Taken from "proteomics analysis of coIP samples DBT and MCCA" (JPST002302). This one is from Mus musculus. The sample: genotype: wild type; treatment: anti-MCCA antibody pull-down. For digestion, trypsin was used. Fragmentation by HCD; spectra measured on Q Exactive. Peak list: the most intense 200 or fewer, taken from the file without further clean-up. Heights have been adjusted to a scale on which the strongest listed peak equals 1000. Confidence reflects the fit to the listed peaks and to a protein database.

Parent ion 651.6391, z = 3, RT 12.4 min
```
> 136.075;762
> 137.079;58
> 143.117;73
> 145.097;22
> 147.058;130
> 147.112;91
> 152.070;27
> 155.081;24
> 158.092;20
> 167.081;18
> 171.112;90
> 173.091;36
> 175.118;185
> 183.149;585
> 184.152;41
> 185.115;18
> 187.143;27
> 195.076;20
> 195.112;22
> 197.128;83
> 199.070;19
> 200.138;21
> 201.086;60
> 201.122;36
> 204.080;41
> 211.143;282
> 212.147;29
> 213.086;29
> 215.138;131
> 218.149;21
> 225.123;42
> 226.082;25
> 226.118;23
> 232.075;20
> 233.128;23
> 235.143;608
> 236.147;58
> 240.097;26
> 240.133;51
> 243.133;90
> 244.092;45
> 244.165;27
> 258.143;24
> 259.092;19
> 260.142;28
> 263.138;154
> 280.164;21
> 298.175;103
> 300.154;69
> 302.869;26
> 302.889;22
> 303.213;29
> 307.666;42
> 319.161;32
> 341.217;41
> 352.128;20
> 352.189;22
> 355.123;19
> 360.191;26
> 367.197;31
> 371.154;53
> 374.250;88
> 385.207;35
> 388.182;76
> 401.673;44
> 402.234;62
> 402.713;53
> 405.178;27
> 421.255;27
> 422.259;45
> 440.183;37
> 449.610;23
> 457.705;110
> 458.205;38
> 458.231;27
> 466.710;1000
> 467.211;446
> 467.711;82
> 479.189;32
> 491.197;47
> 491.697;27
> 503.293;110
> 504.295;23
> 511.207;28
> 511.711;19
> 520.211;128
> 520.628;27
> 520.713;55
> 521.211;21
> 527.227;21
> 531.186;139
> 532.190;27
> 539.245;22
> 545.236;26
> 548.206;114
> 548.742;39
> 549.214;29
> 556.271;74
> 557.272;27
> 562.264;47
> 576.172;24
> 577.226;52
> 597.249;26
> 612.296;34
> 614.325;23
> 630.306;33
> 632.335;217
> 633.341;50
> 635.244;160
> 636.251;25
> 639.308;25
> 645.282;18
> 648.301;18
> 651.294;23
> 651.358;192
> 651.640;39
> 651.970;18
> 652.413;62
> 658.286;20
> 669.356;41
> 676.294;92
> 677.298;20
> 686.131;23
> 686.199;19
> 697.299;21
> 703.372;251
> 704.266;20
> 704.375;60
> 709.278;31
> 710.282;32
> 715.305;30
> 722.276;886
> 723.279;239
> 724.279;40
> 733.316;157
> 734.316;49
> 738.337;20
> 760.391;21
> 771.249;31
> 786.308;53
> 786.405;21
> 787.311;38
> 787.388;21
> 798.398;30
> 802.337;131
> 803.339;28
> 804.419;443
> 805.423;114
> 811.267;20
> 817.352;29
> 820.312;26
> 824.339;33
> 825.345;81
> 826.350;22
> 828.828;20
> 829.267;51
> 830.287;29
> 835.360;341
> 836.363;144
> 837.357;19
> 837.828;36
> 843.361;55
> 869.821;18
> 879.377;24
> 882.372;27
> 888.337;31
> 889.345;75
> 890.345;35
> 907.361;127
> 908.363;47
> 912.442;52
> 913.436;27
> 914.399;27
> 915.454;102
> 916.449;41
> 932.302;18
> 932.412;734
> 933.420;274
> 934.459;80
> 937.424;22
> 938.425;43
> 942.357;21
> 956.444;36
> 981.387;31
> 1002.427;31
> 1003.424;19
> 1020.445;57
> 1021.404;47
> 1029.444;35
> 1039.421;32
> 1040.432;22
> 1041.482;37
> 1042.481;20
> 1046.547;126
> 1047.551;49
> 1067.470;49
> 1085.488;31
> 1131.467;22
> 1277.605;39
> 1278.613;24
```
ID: KM(+15.99)EDGVGC(+71.04)LETAEEAKR [fairly confident, 90%]
PTMs: oxidation on M2 and propionamide on C8; Calculated mass: 1951.8979 Da; Share of listed intensity explained: 22%; Backbone bonds with an ion: 14 of 16; Residues the ladder does not order: K1-E3
Matched peaks: y1-NH3 = 158.092; y1 = 175.118; y2 = 303.213; y5-H2O(2+) = 307.666; y6(2+) = 352.189; y3 = 374.250; y7(2+) = 402.713; b3 = 405.178; y8-H2O(2+) = 458.231; y4 = 503.293; y4 isotope = 504.295; b4 = 520.211; b4 isotope = 521.211; b5 = 577.226; b6-CH4SO = 612.296; y5-H2O = 614.325; y11-H2O(2+) = 630.306; y5 = 632.335; y5 isotope = 633.341; y11(2+) = 639.308; a6 = 648.301; precursor(3+) = 651.640; precursor(3+) isotope = 651.970; b6-H2O = 658.286; b6 = 676.294; b6 isotope = 677.298; y6 = 703.372; y6 isotope = 704.375; b7-H2O = 715.305; b7 = 733.316; b7 isotope = 734.316; y7-H2O = 786.405; y7-NH3 = 787.388; y7 = 804.419; y7 isotope = 805.423; b8-CH4SO = 843.361; b8-H2O = 889.345; b8-H2O isotope = 890.345; b8 = 907.361; b8 isotope = 908.363; y8-H2O = 915.454; b9-CH4SO = 956.444; b9-H2O = 1002.427; b9-H2O isotope = 1003.424; b9 = 1020.445; y9 = 1046.547; y9 isotope = 1047.551; b10-CH4SO = 1085.488; b10-H2O = 1131.467; y11 = 1277.605; y11 isotope = 1278.613